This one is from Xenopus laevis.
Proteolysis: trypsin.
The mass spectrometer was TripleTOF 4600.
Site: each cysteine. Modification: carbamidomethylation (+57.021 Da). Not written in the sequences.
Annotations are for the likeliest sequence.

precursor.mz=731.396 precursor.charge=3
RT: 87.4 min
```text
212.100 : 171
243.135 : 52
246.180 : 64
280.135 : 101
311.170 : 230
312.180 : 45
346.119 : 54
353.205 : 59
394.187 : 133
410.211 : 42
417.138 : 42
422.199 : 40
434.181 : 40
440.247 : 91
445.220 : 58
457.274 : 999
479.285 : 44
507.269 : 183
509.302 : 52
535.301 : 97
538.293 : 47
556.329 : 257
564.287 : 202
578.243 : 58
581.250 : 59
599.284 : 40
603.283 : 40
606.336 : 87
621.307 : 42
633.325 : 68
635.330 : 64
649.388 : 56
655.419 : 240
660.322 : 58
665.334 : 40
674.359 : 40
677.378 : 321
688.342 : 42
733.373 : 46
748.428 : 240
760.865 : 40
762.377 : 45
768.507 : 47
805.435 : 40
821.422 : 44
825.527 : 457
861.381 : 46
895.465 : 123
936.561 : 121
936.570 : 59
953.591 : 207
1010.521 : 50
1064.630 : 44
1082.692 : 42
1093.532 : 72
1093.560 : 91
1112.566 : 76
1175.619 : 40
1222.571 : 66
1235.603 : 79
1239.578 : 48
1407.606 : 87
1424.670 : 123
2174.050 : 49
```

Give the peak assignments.
246.18 y2 | 457.27 y4 | 655.42 y6 | 768.51 y7 | 825.53 y8 | 953.59 y9 | 280.14 b3 | 394.19 b4 | 507.27 b5 | 564.29 b6 | 677.38 b7 | 748.43 b8 | 895.47 b9 | 1239.58 b12 | 1424.67 b14 | 440.25 y4-NH3 | 936.56 y9-NH3 | 1064.63 y10-NH3 | 1093.53 b11-H2O | 1222.57 b12-NH3 | 1407.61 b14-NH3 | 760.87 b15-NH3++

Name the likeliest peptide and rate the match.
AAHNIGIAM(+15.99)DTQQGLVVPNVK (near certain, 99%)

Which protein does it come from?
Dihydrolipoamide acetyltransferase component of pyruvate dehydrogenase complex (XELAEV_18025465mg, A0A974D1Q3), residues 451 to 471 (not unique: other genes encoding it, 3).

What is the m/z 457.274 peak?
Identity of m/z 457.274: y4 - the last 4 residues (PNVK), charge 1+.